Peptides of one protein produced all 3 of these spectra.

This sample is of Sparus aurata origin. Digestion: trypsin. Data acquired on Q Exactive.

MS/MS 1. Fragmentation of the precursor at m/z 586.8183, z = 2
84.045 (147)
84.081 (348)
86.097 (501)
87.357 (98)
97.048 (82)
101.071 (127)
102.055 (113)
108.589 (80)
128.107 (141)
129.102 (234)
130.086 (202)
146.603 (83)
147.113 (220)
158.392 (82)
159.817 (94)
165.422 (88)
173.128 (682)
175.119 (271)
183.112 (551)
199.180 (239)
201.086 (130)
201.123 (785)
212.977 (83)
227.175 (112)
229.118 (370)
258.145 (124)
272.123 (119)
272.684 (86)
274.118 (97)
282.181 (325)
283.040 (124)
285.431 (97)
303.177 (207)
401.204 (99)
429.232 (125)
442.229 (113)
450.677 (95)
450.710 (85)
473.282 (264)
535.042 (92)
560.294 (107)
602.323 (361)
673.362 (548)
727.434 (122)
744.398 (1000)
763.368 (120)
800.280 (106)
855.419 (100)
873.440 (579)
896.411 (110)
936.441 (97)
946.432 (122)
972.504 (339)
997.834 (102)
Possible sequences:
1. VTVEAAEAVQR, confident, 99%
Labelled peaks:
84.045 (147) Imm-E-H2O
84.081 (348) unassigned
86.097 (501) unassigned
87.357 (98) unassigned
97.048 (82) unassigned
101.071 (127) Imm-Q
102.055 (113) Imm-E
108.589 (80) unassigned
128.107 (141) unassigned
129.102 (234) unassigned
130.086 (202) unassigned
146.603 (83) unassigned
147.113 (220) unassigned
158.392 (82) unassigned
159.817 (94) unassigned
165.422 (88) unassigned
173.128 (682) a2
175.119 (271) y1
183.112 (551) b2-H2O
199.180 (239) unassigned
201.086 (130) int(EA)
201.123 (785) b2
212.977 (83) unassigned
227.175 (112) unassigned
229.118 (370) int(VE)
258.145 (124) unassigned
272.123 (119) int(EAA)
272.684 (86) unassigned
274.118 (97) unassigned
282.181 (325) b3-H2O
283.040 (124) unassigned
285.431 (97) unassigned
303.177 (207) y2
401.204 (99) int(TVEA)
429.232 (125) b4
442.229 (113) unassigned
450.677 (95) unassigned
450.710 (85) unassigned
473.282 (264) y4
535.042 (92) unassigned
560.294 (107) unassigned
602.323 (361) y5
673.362 (548) y6
727.434 (122) unassigned
744.398 (1000) y7
763.368 (120) unassigned
800.280 (106) unassigned
855.419 (100) unassigned
873.440 (579) y8
896.411 (110) unassigned
936.441 (97) unassigned
946.432 (122) unassigned
972.504 (339) y9
997.834 (102) unassigned

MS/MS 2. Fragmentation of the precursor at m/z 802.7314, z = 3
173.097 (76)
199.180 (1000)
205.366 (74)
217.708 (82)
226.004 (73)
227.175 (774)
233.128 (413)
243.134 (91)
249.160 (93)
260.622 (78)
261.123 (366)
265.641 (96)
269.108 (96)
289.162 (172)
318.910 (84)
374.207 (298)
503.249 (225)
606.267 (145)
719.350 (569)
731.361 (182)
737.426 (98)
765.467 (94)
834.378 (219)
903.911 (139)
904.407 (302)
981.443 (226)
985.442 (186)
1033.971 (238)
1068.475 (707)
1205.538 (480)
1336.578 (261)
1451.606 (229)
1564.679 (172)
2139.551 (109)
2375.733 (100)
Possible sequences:
1. LILPYLELDMHSFDLGMENR, confident, 99%
Labelled peaks:
173.097 (76) unassigned
199.180 (1000) a2
205.366 (74) unassigned
217.708 (82) unassigned
226.004 (73) unassigned
227.175 (774) b2
233.128 (413) int(PY-CO)
243.134 (91) int(LE)
249.160 (93) unassigned
260.622 (78) unassigned
261.123 (366) int(PY)
265.641 (96) unassigned
269.108 (96) int(MH)
289.162 (172) y2
318.910 (84) unassigned
374.207 (298) int(LPY)
503.249 (225) int(PYLE)
606.267 (145) y5
719.350 (569) y6
731.361 (182) int(PYLELD)
737.426 (98) unassigned
765.467 (94) unassigned
834.378 (219) y7
903.911 (139) y15^2+
904.407 (302) unassigned
981.443 (226) y8
985.442 (186) y16^2+
1033.971 (238) y17^2+
1068.475 (707) y9
1205.538 (480) y10
1336.578 (261) y11
1451.606 (229) y12
1564.679 (172) y13
2139.551 (109) unassigned
2375.733 (100) unassigned

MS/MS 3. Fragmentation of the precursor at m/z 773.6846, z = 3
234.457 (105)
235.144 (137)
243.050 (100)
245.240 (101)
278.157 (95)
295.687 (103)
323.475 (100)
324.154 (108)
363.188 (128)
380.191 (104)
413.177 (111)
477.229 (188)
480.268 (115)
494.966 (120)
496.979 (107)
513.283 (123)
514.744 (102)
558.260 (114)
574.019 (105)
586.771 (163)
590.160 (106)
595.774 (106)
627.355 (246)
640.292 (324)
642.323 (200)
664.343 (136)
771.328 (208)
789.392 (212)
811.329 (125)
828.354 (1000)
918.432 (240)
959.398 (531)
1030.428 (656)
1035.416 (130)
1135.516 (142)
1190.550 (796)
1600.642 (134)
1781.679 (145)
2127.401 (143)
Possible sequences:
1. YVIHEFEGTGGVAMGMYNTDK, confident, 99%
Labelled peaks:
234.457 (105) unassigned
235.144 (137) a2
243.050 (100) unassigned
245.240 (101) unassigned
278.157 (95) unassigned
295.687 (103) unassigned
323.475 (100) unassigned
324.154 (108) unassigned
363.188 (128) y3
380.191 (104) int(IHE)
413.177 (111) unassigned
477.229 (188) y4
480.268 (115) unassigned
494.966 (120) unassigned
496.979 (107) unassigned
513.283 (123) b4
514.744 (102) unassigned
558.260 (114) b10-H2O^2+
574.019 (105) unassigned
586.771 (163) b11-H2O^2+
590.160 (106) unassigned
595.774 (106) b11^2+
627.355 (246) unassigned
640.292 (324) y5
642.323 (200) b5
664.343 (136) unassigned
771.328 (208) y6
789.392 (212) b6
811.329 (125) y7-NH3
828.354 (1000) y7
918.432 (240) b7
959.398 (531) y8
1030.428 (656) y9
1035.416 (130) unassigned
1135.516 (142) unassigned
1190.550 (796) b11
1600.642 (134) unassigned
1781.679 (145) unassigned
2127.401 (143) unassigned

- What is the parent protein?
  Isocitrate dehydrogenase [NADP] (IDH1, A0A671YFF8).

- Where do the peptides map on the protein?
  LILPYLELDMHSFDLGMENR (36-55), VTVEAAEAVQR (62-72), YVIHEFEGTGGVAMGMYNTDK (172-192).

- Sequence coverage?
  Covered residues: 52/420 (12%).